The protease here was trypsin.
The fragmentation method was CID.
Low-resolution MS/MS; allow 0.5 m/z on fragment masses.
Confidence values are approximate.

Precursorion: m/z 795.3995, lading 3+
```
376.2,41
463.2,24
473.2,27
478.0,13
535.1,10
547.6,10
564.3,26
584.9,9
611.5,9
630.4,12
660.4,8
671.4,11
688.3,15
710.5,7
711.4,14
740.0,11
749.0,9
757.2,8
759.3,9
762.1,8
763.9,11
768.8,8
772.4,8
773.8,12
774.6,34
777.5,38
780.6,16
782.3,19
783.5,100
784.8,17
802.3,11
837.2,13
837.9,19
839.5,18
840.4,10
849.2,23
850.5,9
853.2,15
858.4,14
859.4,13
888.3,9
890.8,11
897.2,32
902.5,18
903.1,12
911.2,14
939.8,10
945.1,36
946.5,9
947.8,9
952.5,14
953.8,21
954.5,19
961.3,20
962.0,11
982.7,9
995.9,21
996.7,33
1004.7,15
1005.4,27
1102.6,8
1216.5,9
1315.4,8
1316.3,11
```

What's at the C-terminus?
The residue is lysine (K).

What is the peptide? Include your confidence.
QDSFPISLEQAVTDAAM(ox)TSK(tmt)
Certainty: 99%
Lower-ranked matches: none found

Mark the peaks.
376.2 -> y1, 463.2 -> y2, 564.3 -> y3, 584.9 -> y9^2, 688.3 -> b6, 711.4 -> y4, 749.0 -> y12^2, 782.3 -> y5, 849.2 -> y14^2, 945.1 -> y16-18^2, 952.5 -> b18-18^2, 961.3 -> b18^2, 995.9 -> b19-18^2, 1005.4 -> b19^2, 1216.5 -> b11, 1315.4 -> b12

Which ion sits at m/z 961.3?
Identity of m/z 961.3: b18^2 - the first 18 residues (QDSFPISLEQAVTDAAMT), charge 2+.